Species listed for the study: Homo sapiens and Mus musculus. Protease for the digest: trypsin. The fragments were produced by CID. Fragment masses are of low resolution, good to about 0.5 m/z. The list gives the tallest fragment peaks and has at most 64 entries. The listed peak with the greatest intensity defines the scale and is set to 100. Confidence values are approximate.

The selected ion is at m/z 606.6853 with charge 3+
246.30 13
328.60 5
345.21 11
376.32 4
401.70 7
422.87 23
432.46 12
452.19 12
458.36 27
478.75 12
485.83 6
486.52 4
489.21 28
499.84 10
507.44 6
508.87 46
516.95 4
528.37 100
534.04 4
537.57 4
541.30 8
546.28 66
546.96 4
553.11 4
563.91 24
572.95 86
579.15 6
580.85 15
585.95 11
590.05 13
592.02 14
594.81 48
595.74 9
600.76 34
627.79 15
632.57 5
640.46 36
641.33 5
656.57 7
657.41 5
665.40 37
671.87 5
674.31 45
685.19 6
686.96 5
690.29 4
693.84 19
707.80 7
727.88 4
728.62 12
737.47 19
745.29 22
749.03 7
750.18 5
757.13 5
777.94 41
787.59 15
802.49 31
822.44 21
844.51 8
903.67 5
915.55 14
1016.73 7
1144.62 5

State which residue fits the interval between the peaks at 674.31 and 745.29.
Measured gap 70.98 versus residue mass 71.04: a match to alanine (A).

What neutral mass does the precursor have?
Using (m/z − 1.00728) × 3, the mass is 1817.034 Da.

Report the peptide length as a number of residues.
17 amino acid residues.

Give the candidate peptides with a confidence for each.
(tmt)-LVVVFGATGAQGGSVAR 0.99

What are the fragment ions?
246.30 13 y2
328.60 5 n/a
345.21 11 y3
376.32 4 n/a
401.70 7 y9^2+
422.87 23 b6^2+
432.46 12 n/a
452.19 12 y10^2+
458.36 27 b7^2+
478.75 12 y11-H2O^2+
485.83 6 n/a
486.52 4 n/a
489.21 28 y5
499.84 10 b8-H2O^2+
507.44 6 n/a
508.87 46 b8^2+
516.95 4 n/a
528.37 100 b9-H2O^2+
534.04 4 n/a
537.57 4 n/a
541.30 8 b3
546.28 66 y6
546.96 4 n/a
553.11 4 n/a
563.91 24 b10-H2O^2+
572.95 86 b10^2+
579.15 6 n/a
580.85 15 y13-H2O^2+
585.95 11 n/a
590.05 13 y13^2+
592.02 14 n/a
594.81 48 n/a
595.74 9 n/a
600.76 34 precursor-H2O^3+
627.79 15 b11-H2O^2+
632.57 5 n/a
640.46 36 b4
641.33 5 b4 13C
656.57 7 n/a
657.41 5 n/a
665.40 37 b12^2+
671.87 5 n/a
674.31 45 y7
685.19 6 n/a
686.96 5 n/a
690.29 4 n/a
693.84 19 b13^2+
707.80 7 n/a
727.88 4 n/a
728.62 12 b14-H2O^2+
737.47 19 b14^2+
745.29 22 y8
749.03 7 n/a
750.18 5 n/a
757.13 5 n/a
777.94 41 b15-H2O^2+
787.59 15 b5
802.49 31 y9
822.44 21 b16^2+
844.51 8 b6
903.67 5 n/a
915.55 14 b7
1016.73 7 b8
1144.62 5 b10